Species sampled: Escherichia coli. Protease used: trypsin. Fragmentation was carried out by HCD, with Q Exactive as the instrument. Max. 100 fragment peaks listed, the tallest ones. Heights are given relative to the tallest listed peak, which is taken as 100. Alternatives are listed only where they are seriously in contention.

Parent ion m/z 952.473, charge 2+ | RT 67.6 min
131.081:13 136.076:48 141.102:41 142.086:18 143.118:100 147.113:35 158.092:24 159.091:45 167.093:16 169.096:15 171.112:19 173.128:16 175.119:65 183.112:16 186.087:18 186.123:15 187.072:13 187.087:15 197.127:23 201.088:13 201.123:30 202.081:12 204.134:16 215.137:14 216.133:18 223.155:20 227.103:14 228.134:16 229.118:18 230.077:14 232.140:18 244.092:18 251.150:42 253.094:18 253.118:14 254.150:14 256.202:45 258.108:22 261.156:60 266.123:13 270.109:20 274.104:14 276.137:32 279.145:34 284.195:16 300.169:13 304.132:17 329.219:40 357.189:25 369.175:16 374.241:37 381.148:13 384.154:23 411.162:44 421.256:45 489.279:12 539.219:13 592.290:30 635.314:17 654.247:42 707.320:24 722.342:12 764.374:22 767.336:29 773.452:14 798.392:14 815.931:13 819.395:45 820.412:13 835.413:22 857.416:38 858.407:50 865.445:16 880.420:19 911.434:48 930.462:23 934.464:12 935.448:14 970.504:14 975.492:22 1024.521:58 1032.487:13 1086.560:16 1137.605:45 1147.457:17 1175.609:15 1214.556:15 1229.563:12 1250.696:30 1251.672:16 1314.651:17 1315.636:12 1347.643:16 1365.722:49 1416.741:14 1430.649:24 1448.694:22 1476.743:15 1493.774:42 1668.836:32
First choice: (+57.02)-TDHQDLIIFENAAFGR, 70%; else anything else, 30%
Observed mass: 1902.931 Da
Peak assignments:
ion	m/z
y1	175.12
y9	1024.52
y12	1365.72
y8	911.43
y10	1137.61
b3	411.16
b5	654.25
y13	1493.77
IIF internal	374.24
y11	1250.70
b6	767.34
y1-NH3	158.09
b8-H2O	975.49
y7	764.37
b7	880.42
y2	232.14
y13-NH3	1476.74
b2	274.10
b4	539.22
y14++	815.93
a1	131.08